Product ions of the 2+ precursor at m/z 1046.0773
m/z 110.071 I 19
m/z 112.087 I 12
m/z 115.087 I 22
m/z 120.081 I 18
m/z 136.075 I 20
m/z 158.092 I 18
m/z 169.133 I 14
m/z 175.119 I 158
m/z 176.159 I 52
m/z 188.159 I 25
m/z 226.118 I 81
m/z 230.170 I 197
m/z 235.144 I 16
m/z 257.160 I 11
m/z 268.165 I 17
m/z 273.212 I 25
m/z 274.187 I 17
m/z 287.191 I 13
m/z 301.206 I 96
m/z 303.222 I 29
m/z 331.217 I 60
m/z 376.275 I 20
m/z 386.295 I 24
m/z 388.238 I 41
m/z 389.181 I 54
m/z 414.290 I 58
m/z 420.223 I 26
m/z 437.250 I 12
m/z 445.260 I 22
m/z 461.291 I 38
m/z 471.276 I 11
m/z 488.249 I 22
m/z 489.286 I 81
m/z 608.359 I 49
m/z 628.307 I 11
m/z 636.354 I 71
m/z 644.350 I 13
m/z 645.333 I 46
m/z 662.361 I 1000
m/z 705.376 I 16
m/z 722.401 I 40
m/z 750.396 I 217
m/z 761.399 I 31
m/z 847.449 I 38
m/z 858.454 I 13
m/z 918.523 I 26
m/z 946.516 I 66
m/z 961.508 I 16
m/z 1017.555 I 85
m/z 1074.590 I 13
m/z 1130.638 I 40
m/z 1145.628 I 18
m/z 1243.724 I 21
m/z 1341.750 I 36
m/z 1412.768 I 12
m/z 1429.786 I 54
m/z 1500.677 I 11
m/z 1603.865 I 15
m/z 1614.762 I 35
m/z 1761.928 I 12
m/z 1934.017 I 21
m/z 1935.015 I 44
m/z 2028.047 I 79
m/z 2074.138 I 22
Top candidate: [TMT6plex]-TGTFNPVALLADPQYVR
Probability correct: 0.99
Elemental formula: C93[13C]4H152N23[15N]O27 | Monoisotopic mass: 2090.1363 Da | Intensity explained: 79% | Backbone bonds with an ion: 14 of 16 | Protein: Branched-chain-amino-acid aminotransferase (v1g246094, A7SLW1) | Position in protein: 214-230 | Species: Nematostella vectensis | Observed mass: 2090.140 Da
Marked peaks:
* 662.361 = y5
* 750.396 = b5
* 230.170 = tag ion
* 175.119 = y1
* 1017.555 = b8
* 226.118 = int PQ
* 489.286 = b3
* 636.354 = b4
* 946.516 = b7
* 331.217 = b1
* 1429.786 = b12
* 389.181 = int PQY
* 608.359 = a4
* 645.333 = y5-NH3
* 388.238 = b2
* 722.401 = a5
* 1130.638 = b9
* 461.291 = a3
* 847.449 = b6
* 1341.750 = y12
* 303.222 = a1
* 420.223 = y3-NH3
* 918.523 = a7
* 488.249 = int PQYV
* 1243.724 = b10
* 136.075 = immonium Y
* 158.092 = y1-NH3
* 120.081 = immonium F
* 1145.628 = y10
* 274.187 = y2
* 268.165 = int PVA
* 961.508 = y8
* 1074.590 = y9
* 112.087 = immonium R-NH3
* 437.250 = y3
* 1412.768 = b12-NH3
* 257.160 = y2-NH3
* 471.276 = b3-H2O

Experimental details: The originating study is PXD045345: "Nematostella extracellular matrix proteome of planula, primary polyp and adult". Sample source (organism): Nematostella vectensis. The sample: material: decellularized mesoglea (extracellular matrix). The peptides result from digestion with trypsin. Measured on Q Exactive.